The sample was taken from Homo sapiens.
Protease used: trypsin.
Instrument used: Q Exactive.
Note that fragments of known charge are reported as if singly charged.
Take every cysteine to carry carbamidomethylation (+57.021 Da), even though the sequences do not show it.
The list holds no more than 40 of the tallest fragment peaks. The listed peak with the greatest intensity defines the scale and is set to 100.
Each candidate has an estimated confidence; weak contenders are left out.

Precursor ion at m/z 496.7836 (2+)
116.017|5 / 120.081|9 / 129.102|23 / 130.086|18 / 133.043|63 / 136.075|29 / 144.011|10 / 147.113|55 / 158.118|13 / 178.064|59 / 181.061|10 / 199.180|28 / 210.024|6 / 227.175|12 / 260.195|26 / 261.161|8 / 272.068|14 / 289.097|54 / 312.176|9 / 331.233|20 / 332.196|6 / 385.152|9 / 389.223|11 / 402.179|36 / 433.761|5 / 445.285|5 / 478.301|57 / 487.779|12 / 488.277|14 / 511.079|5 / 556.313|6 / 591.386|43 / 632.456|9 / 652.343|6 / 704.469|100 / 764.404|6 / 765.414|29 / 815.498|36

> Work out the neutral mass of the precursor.
991.553 Da, where the mass equals 2 times (m/z − 1.00728).

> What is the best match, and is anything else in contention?
CQLLFALK 0.99

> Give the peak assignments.
120.081  F immonium
129.102  y1-H2O
130.086  y1-NH3
133.043  a1
147.113  y1
199.180  internal LL-CO
227.175  internal LL
260.195  y2
261.161  internal LF
272.068  b2-NH3
289.097  b2
331.233  y3
332.196  internal LFA
385.152  b3-NH3
402.179  b3
478.301  y4
487.779  p-H2O 2+
488.277  p-H2O 2+ isotope
591.386  y5
704.469  y6
815.498  y7-NH3